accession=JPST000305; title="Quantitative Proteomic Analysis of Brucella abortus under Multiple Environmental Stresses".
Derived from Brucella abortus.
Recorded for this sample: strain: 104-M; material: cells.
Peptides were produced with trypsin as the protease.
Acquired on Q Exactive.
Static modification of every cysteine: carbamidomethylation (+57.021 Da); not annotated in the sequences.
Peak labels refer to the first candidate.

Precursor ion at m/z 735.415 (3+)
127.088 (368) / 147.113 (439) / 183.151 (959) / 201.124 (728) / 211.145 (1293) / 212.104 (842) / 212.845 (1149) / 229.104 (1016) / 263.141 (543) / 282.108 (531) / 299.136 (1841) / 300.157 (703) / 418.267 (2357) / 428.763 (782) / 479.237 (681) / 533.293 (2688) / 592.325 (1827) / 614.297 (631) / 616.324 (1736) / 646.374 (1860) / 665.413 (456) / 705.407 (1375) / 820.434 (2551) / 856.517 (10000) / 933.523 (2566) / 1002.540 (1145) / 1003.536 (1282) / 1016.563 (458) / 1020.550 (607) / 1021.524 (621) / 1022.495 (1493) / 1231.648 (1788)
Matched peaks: y1 147.113, y4 418.267, y5 533.293, y6 646.374, y8 856.517, y8²⁺ 428.763, b4 479.237, b5 592.325, b6 705.407, b7 820.434, b8 933.523, b9 1020.550, y4-NH3²⁺ 201.124, b9-H2O 1002.540, b11-H2O 1231.648, b11-H2O²⁺ 616.324, PL-CO internal 183.151, PL internal 211.145, b9-H2O 13C 1003.536
Match: NNIHILDLSQTVPLLN(deam)SALK (99%)
Modifications: deamidation on N16
Elemental formula: C98H166N26O31
Calculated mass: 2203.2212 Da
Order taken from the database: N1-H4, Q10-V12, P13-L14, S17-L19